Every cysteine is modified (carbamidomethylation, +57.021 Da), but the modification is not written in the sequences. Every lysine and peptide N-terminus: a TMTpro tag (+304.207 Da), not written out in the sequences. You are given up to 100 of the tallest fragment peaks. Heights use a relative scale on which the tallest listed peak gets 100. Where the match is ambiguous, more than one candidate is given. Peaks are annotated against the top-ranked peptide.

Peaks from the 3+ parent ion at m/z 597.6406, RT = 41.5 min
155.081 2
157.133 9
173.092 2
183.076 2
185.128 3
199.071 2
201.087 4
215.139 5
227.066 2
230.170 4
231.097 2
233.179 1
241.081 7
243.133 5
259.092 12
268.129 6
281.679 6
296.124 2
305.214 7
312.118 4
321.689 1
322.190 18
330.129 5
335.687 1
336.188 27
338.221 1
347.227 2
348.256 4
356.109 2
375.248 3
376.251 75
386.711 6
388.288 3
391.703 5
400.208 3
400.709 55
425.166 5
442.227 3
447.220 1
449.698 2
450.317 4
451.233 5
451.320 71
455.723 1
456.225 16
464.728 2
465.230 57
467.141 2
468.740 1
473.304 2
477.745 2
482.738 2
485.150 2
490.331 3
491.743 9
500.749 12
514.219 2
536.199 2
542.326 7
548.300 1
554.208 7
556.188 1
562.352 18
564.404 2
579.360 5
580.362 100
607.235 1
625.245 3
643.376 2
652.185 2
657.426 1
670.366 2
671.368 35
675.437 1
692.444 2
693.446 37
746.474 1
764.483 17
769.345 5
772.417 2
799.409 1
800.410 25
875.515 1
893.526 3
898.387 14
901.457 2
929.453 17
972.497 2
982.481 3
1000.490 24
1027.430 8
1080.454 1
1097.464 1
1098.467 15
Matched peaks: {"157.133": "int(AL-CO)", "173.092": "int(EA-CO)", "183.076": "int(EA-H2O)", "185.128": "int(AL)", "201.087": "int(EA)", "215.139": "int(LE-CO)", "231.097": "int(EE-CO)", "241.081": "int(EE-H2O)", "243.133": "int(LE)", "259.092": "int(EE)", "281.679": "y2-H2O²⁺", "305.214": "whole tag", "312.118": "int(EEA-H2O)", "330.129": "int(EEA)", "338.221": "y3-H2O²⁺", "347.227": "y3²⁺", "348.256": "a1", "376.251": "b1", "451.320": "y1", "473.304": "b2", "542.326": "b3-H3PO4", "562.352": "y2-H2O", "580.362": "y2", "652.185": "int(PS(+79.97)EEE)", "671.368": "b4-H3PO4", "675.437": "y3-H2O", "693.446": "y3", "746.474": "y4-H2O", "764.483": "y4", "769.345": "b4", "800.410": "b5-H3PO4", "875.515": "y5-H2O", "893.526": "y5", "898.387": "b5", "929.453": "b6-H3PO4", "1000.490": "b7-H3PO4", "1027.430": "b6", "1080.454": "b7-H2O", "1098.467": "b7"}
Ranking:
1. APS(+79.97)EEEALEK, 99%
Modified residues: phosphorylation on S3
Molecular formula: C62[13C]14H126N13[15N]4O29P
Calculated mass: 1789.8996 Da
Error: +0.2 ppm
Bonds covered: 8 of 9
Species: Homo sapiens
Residues whose order the peaks leave open: S3-E4

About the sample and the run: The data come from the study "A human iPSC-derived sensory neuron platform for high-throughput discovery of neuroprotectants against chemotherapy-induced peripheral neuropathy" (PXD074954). Biological source: Homo sapiens. The study builds a human iPSC-derived sensory neuron model of paclitaxel-induced axon degeneration and screens kinase inhibitors for neuroprotection, identifying STE20 kinases (MAP4K4, MINK1, TNIK) as targets. This dataset holds the 24 high-pH reversed-phase fractions of one TMTpro 18plex phosphoproteome multiplex, in which the compared conditions are mixed within each run. SDS lysis, reduction/alkylation, methanol/chloroform precipitation, Lys-C/trypsin digestion, Fe-NTA phosphopeptide enrichment, TMTpro 18plex labelling, high-pH reversed-phase fractionation into 24 fractions, LC-MS/MS on Orbitrap Ascend. The sample: run type: fraction series; extract: Fe-NTA phosphopeptide enrichment; fraction: 7. The peptides come from proteins digested with trypsin. Which instrument and fragmentation? Orbitrap Ascend and HCD.